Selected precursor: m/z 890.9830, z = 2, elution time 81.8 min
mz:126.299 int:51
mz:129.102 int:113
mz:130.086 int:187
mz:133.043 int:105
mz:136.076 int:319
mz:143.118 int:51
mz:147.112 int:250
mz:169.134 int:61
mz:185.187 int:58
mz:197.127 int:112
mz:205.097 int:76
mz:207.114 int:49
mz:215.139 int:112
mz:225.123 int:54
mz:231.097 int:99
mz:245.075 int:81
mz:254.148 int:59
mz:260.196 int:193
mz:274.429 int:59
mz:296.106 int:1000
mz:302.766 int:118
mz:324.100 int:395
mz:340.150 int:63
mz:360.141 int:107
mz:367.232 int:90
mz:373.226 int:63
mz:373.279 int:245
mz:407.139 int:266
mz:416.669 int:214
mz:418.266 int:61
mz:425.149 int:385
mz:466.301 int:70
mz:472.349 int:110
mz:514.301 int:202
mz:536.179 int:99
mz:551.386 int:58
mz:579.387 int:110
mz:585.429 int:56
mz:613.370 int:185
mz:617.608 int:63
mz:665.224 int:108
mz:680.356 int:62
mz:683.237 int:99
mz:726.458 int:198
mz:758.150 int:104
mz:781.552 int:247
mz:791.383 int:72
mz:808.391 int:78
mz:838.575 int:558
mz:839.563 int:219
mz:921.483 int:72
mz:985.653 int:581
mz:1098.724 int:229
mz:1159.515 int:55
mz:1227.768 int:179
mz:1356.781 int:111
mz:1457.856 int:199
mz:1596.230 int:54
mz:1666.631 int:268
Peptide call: C[Carbamidomethyl]YTEEIFGPVLVILK
Chance of being right: 99%
Mods: carbamidomethylation on C1
Monoisotopic mass: 1779.9481 Da
Intensity explained: 62%
Cleavages seen: 11 of 14
Order not fixed by the main ion series: C1-Y2, I6-F7, P9-V10
Fragment assignments:
  129.102 y1-H2O
  130.086 y1-NH3
  133.043 a1
  136.076 imm(Y)
  147.112 y1
  169.134 PV-CO internal
  197.127 PV internal
  205.097 FG internal
  231.097 TE internal
  254.148 GPV internal
  260.196 y2
  296.106 a2
  324.100 b2
  360.141 TEE internal
  367.232 GPVL internal
  373.279 y3
  407.139 b3-H2O
  425.149 b3
  472.349 y4
  536.179 b4-H2O
  585.429 y5
  665.224 b5-H2O
  683.237 b5
  781.552 y7
  838.575 y8
  1098.724 y10
  1227.768 y11
  1457.856 y13

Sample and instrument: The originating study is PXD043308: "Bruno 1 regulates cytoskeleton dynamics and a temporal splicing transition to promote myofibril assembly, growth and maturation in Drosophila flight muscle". The sample originates from Drosophila melanogaster. The sample: material: flight muscle. Peptides were produced with trypsin as the protease. Note that the data were acquired on Q Exactive HF with HCD fragmentation.